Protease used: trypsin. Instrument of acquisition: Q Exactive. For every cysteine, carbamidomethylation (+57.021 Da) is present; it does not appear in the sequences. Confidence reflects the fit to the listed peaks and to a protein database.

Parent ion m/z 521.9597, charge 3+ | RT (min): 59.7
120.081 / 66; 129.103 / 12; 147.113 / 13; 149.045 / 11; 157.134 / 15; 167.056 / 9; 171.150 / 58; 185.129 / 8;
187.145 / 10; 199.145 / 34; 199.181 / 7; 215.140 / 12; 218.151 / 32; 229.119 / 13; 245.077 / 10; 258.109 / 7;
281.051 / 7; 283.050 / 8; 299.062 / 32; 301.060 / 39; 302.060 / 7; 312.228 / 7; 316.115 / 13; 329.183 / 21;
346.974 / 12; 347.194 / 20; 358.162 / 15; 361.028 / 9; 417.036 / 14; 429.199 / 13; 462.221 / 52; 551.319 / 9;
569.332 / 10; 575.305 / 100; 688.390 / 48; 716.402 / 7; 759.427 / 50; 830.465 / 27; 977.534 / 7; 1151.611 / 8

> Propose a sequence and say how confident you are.
VVITSSFAAIIDEAK (99%)

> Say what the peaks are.
120.08 (immonium F); 129.10 (y1-H2O); 147.11 (y1); 157.13 (int AI-CO); 171.15 (a2); 185.13 (int AI); 187.15 (int IT-CO); 199.15 (b2); 215.14 (int IT); 218.15 (y2); 229.12 (int ID); 245.08 (int DE); 312.23 (b3); 316.12 (int DEA); 329.18 (y3-H2O); 347.19 (y3); 358.16 (int IDE); 429.20 (int IDEA); 462.22 (y4); 569.33 (b6-H2O); 575.31 (y5); 688.39 (y6); 716.40 (b7-H2O); 759.43 (y7); 830.47 (y8); 977.53 (y9)

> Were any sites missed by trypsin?
There are none.

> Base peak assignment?
The ion y5 gives the peak at m/z 575.305; it corresponds to the last 5 residues (IDEAK), charge 1+.

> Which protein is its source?
NAD-dependent epimerase/dehydratase domain-containing protein (MDCFG202_LOCUS242720, A0A9N8RCY3, Gibberella zeae), residues 123 to 137; the same sequence is also encoded elsewhere (other genes: 1).

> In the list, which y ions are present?
y1, y2, y3, y4, y5, y6, y7, y8 and y9.